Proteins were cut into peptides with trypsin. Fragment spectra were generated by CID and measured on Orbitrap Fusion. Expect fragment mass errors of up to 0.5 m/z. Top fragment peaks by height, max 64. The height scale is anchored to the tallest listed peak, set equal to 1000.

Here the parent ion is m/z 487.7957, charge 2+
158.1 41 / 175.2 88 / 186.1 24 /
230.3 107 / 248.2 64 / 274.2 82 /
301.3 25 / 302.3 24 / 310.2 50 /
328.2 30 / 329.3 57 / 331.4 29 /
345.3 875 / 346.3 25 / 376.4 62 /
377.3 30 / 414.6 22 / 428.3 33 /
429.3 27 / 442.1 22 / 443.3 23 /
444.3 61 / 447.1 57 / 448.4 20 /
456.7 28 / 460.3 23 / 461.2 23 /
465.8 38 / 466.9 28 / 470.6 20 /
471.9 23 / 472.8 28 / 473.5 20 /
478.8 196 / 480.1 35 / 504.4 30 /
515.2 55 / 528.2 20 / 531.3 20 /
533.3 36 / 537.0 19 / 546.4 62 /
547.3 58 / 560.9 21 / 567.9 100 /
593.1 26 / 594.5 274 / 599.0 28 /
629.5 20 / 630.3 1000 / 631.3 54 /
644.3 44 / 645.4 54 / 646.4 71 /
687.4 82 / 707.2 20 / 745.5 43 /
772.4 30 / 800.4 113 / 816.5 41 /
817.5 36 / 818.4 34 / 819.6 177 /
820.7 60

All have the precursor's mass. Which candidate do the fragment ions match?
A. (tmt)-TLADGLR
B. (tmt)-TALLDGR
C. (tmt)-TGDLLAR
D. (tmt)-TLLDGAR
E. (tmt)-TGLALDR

A = (tmt)-TLADGLR.

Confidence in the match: highly likely, 90%
Alternative assignments: (tmt)-TIADGLR | less likely, 5%
Peak identities for the leading candidate: 175.2 y1, 328.2 y3-NH3, 345.3 y3, 442.1 y4-H2O, 444.3 b2, 460.3 y4, 478.8 precursor-H2O++, 515.2 b3, 531.3 y5, 630.3 b4, 631.3 b4 13C, 644.3 y6, 687.4 b5, 800.4 b6